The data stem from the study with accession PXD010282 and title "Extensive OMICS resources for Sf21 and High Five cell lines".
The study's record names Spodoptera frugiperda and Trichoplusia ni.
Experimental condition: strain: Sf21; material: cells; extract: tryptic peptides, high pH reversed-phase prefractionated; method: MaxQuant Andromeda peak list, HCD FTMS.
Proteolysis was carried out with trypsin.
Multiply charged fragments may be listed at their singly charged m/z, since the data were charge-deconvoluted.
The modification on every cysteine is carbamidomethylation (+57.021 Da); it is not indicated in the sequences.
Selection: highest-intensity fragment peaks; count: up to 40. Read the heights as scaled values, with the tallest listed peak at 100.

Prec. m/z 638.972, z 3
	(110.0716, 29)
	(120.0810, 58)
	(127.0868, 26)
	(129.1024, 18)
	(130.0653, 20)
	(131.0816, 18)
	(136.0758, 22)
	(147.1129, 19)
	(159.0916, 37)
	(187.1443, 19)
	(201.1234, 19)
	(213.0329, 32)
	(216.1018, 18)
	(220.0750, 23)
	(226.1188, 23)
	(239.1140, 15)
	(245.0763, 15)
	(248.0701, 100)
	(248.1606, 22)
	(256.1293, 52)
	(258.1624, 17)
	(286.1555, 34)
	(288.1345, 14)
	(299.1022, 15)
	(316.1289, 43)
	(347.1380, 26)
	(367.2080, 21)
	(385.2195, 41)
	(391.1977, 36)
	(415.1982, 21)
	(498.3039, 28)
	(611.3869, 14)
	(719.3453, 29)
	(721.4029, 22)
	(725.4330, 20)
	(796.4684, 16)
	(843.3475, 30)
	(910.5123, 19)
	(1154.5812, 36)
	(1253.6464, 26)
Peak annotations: y1 = 147.1129, y2 = 248.1606, y3 = 385.2195, y4 = 498.3039, y5 = 611.3869, y6 = 725.4330, y7 = 796.4684, y8 = 910.5123, y10 = 1154.5812, y11 = 1253.6464, b2 = 248.0701, b3 = 347.1380, y1-H2O = 129.1024, y3-H2O = 367.2080, a2 = 220.0750, int. HT = 239.1140, int. DE = 245.0763, int. VW-CO = 258.1624, int. VW = 286.1555, int. WE-CO = 288.1345, int. WE = 316.1289, int. VWE = 415.1982, immonium H = 110.0716, immonium W = 159.0916
Candidate peptides: {"SCVWEVDENANILHTK": "very high, 99%"}
Modified residues: only the fixed ones
Chemical formula: C82H127N23O28S
Calculated monoisotopic mass: 1913.8942 Da
Bond coverage: 12 of 15
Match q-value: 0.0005
Termini: one end was not made by the enzyme
Order not fixed by the main ion series: S1-C2, W4-E5, D7-E8